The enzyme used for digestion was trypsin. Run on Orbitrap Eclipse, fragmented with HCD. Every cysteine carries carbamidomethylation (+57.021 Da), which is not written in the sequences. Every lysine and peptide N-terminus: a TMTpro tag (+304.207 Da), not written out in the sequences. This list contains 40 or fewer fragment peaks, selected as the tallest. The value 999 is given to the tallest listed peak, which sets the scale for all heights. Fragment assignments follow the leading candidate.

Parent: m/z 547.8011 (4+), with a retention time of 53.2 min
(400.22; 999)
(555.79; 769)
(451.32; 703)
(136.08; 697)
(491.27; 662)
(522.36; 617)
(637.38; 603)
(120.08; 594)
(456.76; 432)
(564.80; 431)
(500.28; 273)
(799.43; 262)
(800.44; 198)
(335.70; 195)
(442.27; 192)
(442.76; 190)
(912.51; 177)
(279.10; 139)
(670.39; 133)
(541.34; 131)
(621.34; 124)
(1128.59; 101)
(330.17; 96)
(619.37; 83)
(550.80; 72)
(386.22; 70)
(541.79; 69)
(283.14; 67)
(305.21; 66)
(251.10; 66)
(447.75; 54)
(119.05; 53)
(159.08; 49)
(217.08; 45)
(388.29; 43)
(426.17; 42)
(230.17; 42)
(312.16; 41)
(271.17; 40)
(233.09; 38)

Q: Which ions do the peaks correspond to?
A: 451.32 is y1 +K, 522.36 is y2 +A, 637.38 is y3 +D, 800.44 is y4 +Y, 442.27 is b1 +H, 541.34 is b2 +V, 271.17 is b2^2, 670.39 is b3 +E, 335.70 is b3^2, 799.43 is b4 +E, 400.22 is b4^2, 912.51 is b5 +I, 456.76 is b5^2, 500.28 is b6^2 +S, 1128.59 is b7 +E, 564.80 is b7^2, 621.34 is b8^2 +L, 619.37 is y3-H2O, 447.75 is b5-H2O^2, 491.27 is b6-H2O^2, 555.79 is b7-H2O^2, 217.08 is internal SE, 251.10 is internal YD-CO, 279.10 is internal YD, 312.16 is internal EIS-H2O, 330.17 is internal EIS, 426.17 is internal FYD, 120.08 is immonium F, 136.08 is immonium Y, 305.21 is cleaved tag

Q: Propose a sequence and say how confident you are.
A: HVEEISELFYDAK - 99%

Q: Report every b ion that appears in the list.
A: b1, b2, b3, b4, b5, b6, b7 and b8.

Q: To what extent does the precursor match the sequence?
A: Calc. m/z 547.8000, error +2.0 ppm.

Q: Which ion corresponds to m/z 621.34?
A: m/z 621.34, ion b8^2, the first 8 residues (HVEEISEL), charge 2+.